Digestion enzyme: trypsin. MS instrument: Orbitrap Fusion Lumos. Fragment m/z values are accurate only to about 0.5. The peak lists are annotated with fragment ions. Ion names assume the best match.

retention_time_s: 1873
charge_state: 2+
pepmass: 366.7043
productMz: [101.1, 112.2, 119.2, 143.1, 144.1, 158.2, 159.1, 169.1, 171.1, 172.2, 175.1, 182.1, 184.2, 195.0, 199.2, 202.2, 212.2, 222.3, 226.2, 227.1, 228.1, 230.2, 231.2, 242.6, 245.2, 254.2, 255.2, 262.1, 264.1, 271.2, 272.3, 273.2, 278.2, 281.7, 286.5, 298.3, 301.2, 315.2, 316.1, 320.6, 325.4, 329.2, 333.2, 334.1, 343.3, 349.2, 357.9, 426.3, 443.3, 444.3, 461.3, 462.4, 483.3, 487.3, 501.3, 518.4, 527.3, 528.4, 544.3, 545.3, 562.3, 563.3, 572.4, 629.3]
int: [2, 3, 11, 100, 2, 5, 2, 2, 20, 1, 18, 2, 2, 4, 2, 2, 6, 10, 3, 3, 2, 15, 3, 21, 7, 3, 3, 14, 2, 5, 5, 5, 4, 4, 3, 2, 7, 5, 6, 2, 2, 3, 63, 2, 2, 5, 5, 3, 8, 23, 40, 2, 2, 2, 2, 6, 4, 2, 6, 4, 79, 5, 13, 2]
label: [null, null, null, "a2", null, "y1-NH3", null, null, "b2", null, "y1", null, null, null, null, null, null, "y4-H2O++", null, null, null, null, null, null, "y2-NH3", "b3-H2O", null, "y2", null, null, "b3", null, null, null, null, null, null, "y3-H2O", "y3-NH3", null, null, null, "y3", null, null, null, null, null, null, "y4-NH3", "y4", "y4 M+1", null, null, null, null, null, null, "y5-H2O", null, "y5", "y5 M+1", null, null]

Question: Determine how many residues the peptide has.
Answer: 7 amino acid residues.

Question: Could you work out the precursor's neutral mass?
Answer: Take the m/z, subtract 1.00728, multiply what remains by 2, and you get 731.394 Da.

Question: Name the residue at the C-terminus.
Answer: Arginine [R].

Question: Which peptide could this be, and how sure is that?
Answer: GLTQASR
Match probability: 0.99

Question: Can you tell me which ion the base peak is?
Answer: m/z 143.1 represents a2, namely the first 2 residues (GL), charge 1+, minus CO.

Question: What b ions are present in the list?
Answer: b2 and b3.

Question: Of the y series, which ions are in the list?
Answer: y1, y2, y3, y4 and y5.

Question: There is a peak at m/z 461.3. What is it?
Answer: mz=461.3; ion=y4; description=the last 4 residues (QASR), charge 1+